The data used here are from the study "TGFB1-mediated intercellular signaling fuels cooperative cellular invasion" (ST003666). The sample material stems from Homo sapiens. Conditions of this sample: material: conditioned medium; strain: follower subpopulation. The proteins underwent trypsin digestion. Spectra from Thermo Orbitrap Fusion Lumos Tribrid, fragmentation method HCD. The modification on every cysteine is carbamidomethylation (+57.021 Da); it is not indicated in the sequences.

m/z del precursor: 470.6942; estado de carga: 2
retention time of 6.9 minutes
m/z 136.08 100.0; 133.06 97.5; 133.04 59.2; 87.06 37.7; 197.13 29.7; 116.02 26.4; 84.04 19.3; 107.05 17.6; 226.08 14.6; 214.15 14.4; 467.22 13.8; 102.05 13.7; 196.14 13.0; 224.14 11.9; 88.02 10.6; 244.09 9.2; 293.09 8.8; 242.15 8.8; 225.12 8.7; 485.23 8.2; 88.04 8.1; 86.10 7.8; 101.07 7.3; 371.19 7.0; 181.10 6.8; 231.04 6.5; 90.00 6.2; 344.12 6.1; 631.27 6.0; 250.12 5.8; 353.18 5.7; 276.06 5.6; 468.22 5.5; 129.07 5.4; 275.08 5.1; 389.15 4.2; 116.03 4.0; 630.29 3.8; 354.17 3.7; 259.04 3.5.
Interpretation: QLENYCN
Assignment confidence: 99%
Modified residues: only the fixed ones
Molecular formula: C38H57N11O15S
Matched intensity: 76%
Bond coverage: 5 of 6
Precursor neutral mass: 939.374 Da
Assignments:
133.06  y1+
293.09  y2+
242.15  b2+
371.19  b3+
485.23  b4+
116.03  y1-NH3+
275.08  y2-H2O+
276.06  y2-NH3+
224.14  b2-H2O+
225.12  b2-NH3+
353.18  b3-H2O+
354.17  b3-NH3+
467.22  b4-H2O+
630.29  b5-H2O+
631.27  b5-NH3+
101.07  a1+
214.15  a2+
226.08  int EN-H2O
244.09  int EN
84.04  imm E-H2O
86.10  imm L/I
87.06  imm N
102.05  imm E
133.04  imm C(cam)
136.08  imm Y